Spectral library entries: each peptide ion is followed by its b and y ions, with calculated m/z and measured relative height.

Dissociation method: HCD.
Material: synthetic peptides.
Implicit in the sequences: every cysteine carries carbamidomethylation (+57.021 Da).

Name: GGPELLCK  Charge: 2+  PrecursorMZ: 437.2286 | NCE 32
380.21;100 (y6²⁺)
307.14;62 (y2)
533.31;55 (y4)
662.35;52 (y5)
420.23;36 (y3)
147.11;15 (y1)
759.41;12 (y6)
115.05;9 (b2)
212.10;6 (b3)
341.15;6 (b4)
408.72;3 (y7²⁺)
454.23;2 (b5)
567.31;1 (b6)

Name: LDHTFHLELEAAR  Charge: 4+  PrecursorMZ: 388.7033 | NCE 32
317.19;100 (y3)
497.24;59 (b8²⁺)
246.16;58 (y2)
175.12;55 (y1)
376.18;50 (b6²⁺)
751.35;31 (b6)
432.72;31 (b7²⁺)
446.24;15 (y4)
993.48;8 (b8)
614.29;8 (b5)
366.18;7 (b3)
553.79;6 (b9²⁺)
159.10;5 (y3²⁺)
467.22;5 (b4)
864.44;4 (b7)
559.32;3 (y5)
688.36;3 (y6)
689.34;2 (b12²⁺)
480.24;1 (y12³⁺)

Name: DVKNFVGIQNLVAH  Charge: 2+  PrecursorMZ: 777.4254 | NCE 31
156.08;100 (y1)
227.11;70 (y2)
851.47;61 (y8)
950.54;35 (y9)
670.38;34 (y12²⁺)
1211.65;30 (y11)
457.24;25 (b4)
326.18;24 (y3)
1097.61;22 (y10)
604.31;20 (b5)
681.37;16 (y6)
703.38;14 (b6)
553.31;12 (y5)
343.20;9 (b3)
719.91;8 (y13²⁺)
794.45;7 (y7)
614.84;6 (b11²⁺)
873.48;6 (b8)
426.24;6 (y8²⁺)
760.40;5 (b7)
439.27;5 (y4)
215.10;4 (b2)
1115.58;4 (b10)
558.30;4 (b10²⁺)
1327.74;4 (b12)
1398.77;4 (b13)
1228.67;3 (b11)
1339.75;2 (y12)
1001.54;2 (b9)
501.27;2 (b9²⁺)
437.25;2 (b8²⁺)
606.33;1 (y11²⁺)

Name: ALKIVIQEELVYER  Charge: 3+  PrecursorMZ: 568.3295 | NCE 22
566.29;100 (y4)
467.22;93 (y3)
679.38;60 (y5)
937.46;44 (y7)
512.81;41 (b9²⁺)
1024.60;38 (b9)
808.42;37 (y6)
638.46;37 (b6)
525.38;34 (b5)
569.35;25 (b10²⁺)
895.56;23 (b8)
759.93;19 (y12²⁺)
383.76;17 (b7²⁺)
766.52;17 (b7)
1137.69;16 (b10)
448.28;14 (b8²⁺)
533.26;13 (y8²⁺)
304.16;11 (y2)
185.13;11 (b2)
340.19;10 (y5²⁺)
589.81;10 (y9²⁺)
618.88;8 (b11²⁺)
283.65;7 (y4²⁺)
175.12;5 (y1)
313.22;5 (b3)
469.23;2 (y7²⁺)

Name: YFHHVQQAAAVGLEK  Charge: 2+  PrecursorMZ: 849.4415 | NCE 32
448.20;100 (b3)
446.26;79 (y4)
1250.69;73 (y12)
577.28;55 (b10²⁺)
1309.64;54 (b12)
694.38;53 (y13²⁺)
541.76;52 (b9²⁺)
1153.55;48 (b10)
1113.63;46 (y11)
1082.52;44 (b9)
625.85;44 (y12²⁺)
616.37;41 (y6)
276.16;41 (y2)
1252.62;40 (b11)
758.44;34 (y8)
545.33;31 (y5)
812.38;30 (b6)